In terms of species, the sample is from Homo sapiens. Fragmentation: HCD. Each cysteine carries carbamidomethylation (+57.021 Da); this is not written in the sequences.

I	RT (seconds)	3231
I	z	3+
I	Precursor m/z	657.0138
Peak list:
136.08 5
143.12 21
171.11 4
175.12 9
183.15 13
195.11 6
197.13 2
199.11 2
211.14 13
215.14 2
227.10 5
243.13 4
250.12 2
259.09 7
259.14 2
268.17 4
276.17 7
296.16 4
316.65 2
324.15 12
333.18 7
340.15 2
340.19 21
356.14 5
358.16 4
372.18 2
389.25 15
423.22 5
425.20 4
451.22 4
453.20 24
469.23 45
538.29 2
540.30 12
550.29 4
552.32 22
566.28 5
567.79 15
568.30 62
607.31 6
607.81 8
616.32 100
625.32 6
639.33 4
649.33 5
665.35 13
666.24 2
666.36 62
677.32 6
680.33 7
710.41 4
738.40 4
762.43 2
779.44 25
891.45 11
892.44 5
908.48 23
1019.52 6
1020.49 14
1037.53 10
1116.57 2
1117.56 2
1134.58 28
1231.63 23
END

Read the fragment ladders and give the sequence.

Taking the precursor at m/z 657.0138 with its charge of 3+, we get a neutral mass of 1968.020 Da.

y ions read from the C-terminal end; the starting point is water plus a proton (19.018):
y1 175.12: +156.10 = R
y2 276.17: +101.05 = T
y3 389.25: +113.08 = L/I
y4 552.32: +163.07 = Y
y5 666.36: +114.04 = N
y6 779.44: +113.08 = L/I
y7 908.48: +129.04 = E
y8 1037.53: +129.05 = E
y9 1134.58: +97.05 = P
y10 1231.63: +97.05 = P
End of the y ladder to MH+: 737.40 = a gap (residues unknown)

The b-ion series, read from the N-terminus, with a start of 1.007 (one proton):
b2 171.11: +170.10 = a gap consistent with A + V, or G + L/I
b3 268.17: +97.06 = P
b 639.33: +371.16 = a gap (residues unknown)
b 738.40: +99.07 = V

What the steps support is [170.10 Da]P[371.16 Da]VPPEELNYLTR; they leave the rest open. I and L are not distinguished.

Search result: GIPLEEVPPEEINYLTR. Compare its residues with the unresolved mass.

The gap of 170.10 is GI, calculated 170.106.
The gap of 371.16 is LEE, calculated 371.169.
The peptide's calculated mass is 1968.020 Da.

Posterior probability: 99%
Labelled peaks:
  616.32 y10++
  568.30 internal PLEEV
  666.36 y5
  469.23 internal PLEE
  1134.58 y9
  779.44 y6
  453.20 internal PPEE
  908.48 y7
  1231.63 y10
  552.32 y4
  143.12 a2
  340.19 internal PLE
  567.79 y9++
  389.25 y3
  1020.49 y8-NH3
  211.14 internal IP
  183.15 internal IP-CO
  665.35 internal PLEEVP
  324.15 internal PPE
  891.45 y7-NH3
  1037.53 y8
  175.12 y1
  607.81 y10-NH3++
  276.17 y2
  259.09 internal EE
  607.31 y10-H2O++
  1019.52 y8-H2O
  195.11 internal PP
  356.14 internal PEE
  136.08 immonium Y
  566.28 internal PPEEI
  227.10 internal PE
  423.22 internal EVPP
  649.33 y5-NH3
  171.11 b2
  710.41 a7
  358.16 internal EEV
  738.40 b7
  243.13 internal LE
  268.17 b3
  639.33 b6
  199.11 internal PE-CO
  340.15 internal EEV-H2O
  197.13 internal VP
  1116.57 y9-H2O
  259.14 y2-NH3
  372.18 internal LEE
  215.14 internal LT
  1117.56 y9-NH3